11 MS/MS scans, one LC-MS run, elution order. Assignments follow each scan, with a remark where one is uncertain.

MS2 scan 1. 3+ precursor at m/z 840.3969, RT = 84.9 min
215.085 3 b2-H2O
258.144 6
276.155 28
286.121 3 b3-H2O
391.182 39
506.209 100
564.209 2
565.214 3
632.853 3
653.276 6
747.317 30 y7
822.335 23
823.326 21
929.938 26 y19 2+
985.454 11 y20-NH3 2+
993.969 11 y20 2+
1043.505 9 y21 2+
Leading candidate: MTAEVQGTAVANGEKANVPGESDDK via the M+1 peak (confidence 0.60)

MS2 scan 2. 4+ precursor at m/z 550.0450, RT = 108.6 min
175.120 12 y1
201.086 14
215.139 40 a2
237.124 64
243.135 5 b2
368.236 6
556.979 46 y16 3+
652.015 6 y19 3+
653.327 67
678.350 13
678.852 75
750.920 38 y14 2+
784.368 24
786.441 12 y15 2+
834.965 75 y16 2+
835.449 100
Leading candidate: LEGNNPAGSVKDRPALSMIAR via the M+1 peak (confidence 0.85)
Mods: none | Calculated mass: 2195.1481 Da | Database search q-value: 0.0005

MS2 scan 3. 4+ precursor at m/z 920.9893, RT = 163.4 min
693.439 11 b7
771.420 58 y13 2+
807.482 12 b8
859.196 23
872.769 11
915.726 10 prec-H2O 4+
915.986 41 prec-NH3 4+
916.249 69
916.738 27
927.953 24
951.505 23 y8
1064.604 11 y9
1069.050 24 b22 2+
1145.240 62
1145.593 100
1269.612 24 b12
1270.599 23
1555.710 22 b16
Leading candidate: ARPVGVLNMTDDGGGDAKVIAVPHDKLSQLYVDVK via the M+3 peak (confidence 0.60)

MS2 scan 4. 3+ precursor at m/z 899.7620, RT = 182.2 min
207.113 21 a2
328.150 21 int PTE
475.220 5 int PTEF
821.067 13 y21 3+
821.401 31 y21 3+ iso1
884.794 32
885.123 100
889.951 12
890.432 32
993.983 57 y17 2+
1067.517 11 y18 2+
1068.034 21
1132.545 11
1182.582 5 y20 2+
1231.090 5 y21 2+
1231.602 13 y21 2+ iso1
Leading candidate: AYPTEFPYFTDMGMDKNIAKVEK via the M+2 peak (confidence 0.60)

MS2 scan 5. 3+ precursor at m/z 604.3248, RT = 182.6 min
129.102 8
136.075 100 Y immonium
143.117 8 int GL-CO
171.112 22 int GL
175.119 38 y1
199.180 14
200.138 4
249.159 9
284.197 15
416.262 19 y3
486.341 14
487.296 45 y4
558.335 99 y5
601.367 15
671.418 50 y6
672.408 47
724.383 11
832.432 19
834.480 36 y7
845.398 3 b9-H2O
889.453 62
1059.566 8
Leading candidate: TGLSQSTTSLYLAALQR via the M+1 peak (confidence 0.70); alternatively TGLSQ(+0.98)STTSLYLAALQR (confidence 0.15)
Deamidation and a 13C precursor both add about 1 Da.

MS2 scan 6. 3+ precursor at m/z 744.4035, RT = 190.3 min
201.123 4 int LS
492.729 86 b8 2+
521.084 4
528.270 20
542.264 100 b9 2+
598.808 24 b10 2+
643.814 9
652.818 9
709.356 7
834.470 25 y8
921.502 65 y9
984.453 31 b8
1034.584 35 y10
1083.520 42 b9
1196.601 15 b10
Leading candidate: LFHRDGEEVILSGADFALLK via the M+1 peak (confidence 0.90)
Mods: none | Calculated mass: 2229.1794 Da | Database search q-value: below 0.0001

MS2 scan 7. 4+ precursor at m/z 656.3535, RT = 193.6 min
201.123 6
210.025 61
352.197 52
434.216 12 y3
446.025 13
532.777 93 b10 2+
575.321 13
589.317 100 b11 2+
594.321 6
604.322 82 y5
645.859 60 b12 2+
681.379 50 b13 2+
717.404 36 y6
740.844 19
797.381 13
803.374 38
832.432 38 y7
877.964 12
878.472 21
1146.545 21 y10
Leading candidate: VSHRLTDSPAILAIGEQDLGLQMR via the M+2 peak (confidence 0.90)
Mods: none | Calculated mass: 2619.3803 Da | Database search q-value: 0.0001

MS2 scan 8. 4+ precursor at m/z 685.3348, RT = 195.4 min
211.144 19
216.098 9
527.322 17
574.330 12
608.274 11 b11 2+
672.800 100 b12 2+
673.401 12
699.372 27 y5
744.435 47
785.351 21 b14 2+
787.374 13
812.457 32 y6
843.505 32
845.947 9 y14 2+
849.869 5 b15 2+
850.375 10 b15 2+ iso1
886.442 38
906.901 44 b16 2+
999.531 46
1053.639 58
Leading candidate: GNDRDEGRFPAEPQENILYFIEK via the M+1 peak (confidence 0.55); alternatively GNERDDGRFPAEPQENILYFIEK via the M+1 peak (confidence 0.25); alternatively GNDRDDARFPAEPQENILYFIEK via the M+1 peak (confidence 0.10)
The fragments do not clearly separate these candidates.

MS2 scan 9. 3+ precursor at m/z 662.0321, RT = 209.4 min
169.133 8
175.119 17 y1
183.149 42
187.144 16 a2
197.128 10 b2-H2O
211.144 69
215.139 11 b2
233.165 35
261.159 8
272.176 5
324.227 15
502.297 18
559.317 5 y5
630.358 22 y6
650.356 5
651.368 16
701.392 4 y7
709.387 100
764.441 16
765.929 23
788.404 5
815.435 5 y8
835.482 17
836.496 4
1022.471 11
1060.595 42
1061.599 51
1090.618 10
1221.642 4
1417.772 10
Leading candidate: TIAEQTNLLALNAAIEAAR via the M+1 peak (confidence 0.80); alternatively TIAEQTN(+0.98)LLALNAAIEAAR (confidence 0.05)
Deamidation and a 13C precursor both add about 1 Da.

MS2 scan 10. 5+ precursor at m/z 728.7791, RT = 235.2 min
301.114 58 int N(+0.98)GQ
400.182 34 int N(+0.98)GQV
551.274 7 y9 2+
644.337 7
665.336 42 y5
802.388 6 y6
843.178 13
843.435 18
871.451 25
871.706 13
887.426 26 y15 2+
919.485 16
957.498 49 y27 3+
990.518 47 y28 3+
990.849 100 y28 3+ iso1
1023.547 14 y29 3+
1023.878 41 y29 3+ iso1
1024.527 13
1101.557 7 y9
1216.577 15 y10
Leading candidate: SALN(+0.98)GQVVDGGAGLKKGTVITDEVLDGLEHGQWFK (confidence 0.50); alternatively SALNGQVVDGGAGLKKGTVITDEVLDGLEHGQWFK via the M+1 peak (confidence 0.05)
Deamidation and a 13C precursor both add about 1 Da.

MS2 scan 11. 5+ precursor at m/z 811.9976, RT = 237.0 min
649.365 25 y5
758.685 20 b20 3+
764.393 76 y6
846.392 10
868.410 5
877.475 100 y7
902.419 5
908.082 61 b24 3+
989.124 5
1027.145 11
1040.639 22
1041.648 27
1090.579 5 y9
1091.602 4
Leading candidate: MDHAQALQAPTTHRHDYVSNYVADLENVIDFDVIR via the M+2 peak (confidence 0.55)

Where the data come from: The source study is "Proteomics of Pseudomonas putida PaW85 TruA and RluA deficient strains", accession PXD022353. Organism of origin: Pseudomonas putida KT2440. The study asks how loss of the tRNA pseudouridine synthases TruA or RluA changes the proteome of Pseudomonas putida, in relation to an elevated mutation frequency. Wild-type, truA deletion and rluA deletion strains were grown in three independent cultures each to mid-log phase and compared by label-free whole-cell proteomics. Sample conditions: strain: PaW85 (KT2440 isogenic); material: whole cells; genotype: truA deletion; medium: M9 glucose + casamino acids; time: mid-log phase. The protease here was trypsin. Source instrument: LTQ Orbitrap XL.